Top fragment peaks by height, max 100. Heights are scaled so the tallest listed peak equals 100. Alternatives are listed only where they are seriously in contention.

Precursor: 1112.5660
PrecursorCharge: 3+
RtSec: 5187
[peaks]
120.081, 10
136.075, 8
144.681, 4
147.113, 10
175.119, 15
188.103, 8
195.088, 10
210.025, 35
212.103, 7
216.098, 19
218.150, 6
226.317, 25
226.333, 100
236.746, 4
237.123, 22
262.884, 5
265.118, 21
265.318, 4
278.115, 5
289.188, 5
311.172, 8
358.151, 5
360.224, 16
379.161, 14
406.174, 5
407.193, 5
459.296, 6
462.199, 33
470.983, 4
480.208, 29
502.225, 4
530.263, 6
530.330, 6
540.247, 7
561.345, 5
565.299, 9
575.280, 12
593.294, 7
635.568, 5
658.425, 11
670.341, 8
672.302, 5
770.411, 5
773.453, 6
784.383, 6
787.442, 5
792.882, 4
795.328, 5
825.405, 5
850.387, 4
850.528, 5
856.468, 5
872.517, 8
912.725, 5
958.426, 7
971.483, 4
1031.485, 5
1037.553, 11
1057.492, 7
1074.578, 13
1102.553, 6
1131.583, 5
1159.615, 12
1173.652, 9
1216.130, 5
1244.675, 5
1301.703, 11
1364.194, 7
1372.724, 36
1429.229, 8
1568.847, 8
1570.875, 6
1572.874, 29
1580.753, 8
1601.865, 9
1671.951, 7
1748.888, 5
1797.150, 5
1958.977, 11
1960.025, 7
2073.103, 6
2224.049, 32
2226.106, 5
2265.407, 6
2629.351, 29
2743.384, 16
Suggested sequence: TYNTINPTDGSVIC(cam)QVSLAQVSDVDKAVAAAK (0.99)
Modifications: carbamidomethylation on C14
Elemental formula: C142H235N39O51S
Explained intensity: 42%
Bond coverage: 21 of 31
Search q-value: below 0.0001
Protein match: Cytosolic 10-formyltetrahydrofolate dehydrogenase (Aldh1l1, P28037)
Protein's organism: Rattus norvegicus
Neutral mass: 3334.676 Da
Matched peaks: imm Y = 136.075, y1 = 147.113, NT-CO internal = 188.103, NP internal = 212.103, NT internal = 216.098, y2 = 218.150, a2 = 237.123, b2 = 265.118, YN internal = 278.115, y3 = 289.188, y4 = 360.224, b3 = 379.161, y5 = 459.296, b4-H2O = 462.199, b4 = 480.208, y6 = 530.330, a5 = 565.299, b5-H2O = 575.280, b5 = 593.294, y7 = 658.425, y8 = 773.453, y9 = 872.517, y11 = 1074.578, y12 = 1173.652, y24(2+) = 1216.130, y13 = 1301.703, y16 = 1572.874, y19 = 1960.025, y20 = 2073.103, y26 = 2629.351, y27 = 2743.384

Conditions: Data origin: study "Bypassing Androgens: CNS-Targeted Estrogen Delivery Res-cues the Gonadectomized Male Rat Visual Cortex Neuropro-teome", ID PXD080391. Organism: Rattus norvegicus. The study asks how androgen deprivation by orchiectomy changes the visual cortex proteome of male Brown Norway rats. It also tests whether brain-targeted estradiol delivery from DHED prodrug eye drops reverses these changes. The discovery comparison is intact (naive) versus orchiectomized rats, n=5 each; a second set compares orchiectomized rats given DHED or vehicle eye drops for 21 days. Sample conditions: strain: Brown Norway; material: visual cortex. The proteins had been digested by trypsin. These spectra were measured on Orbitrap Exploris 480.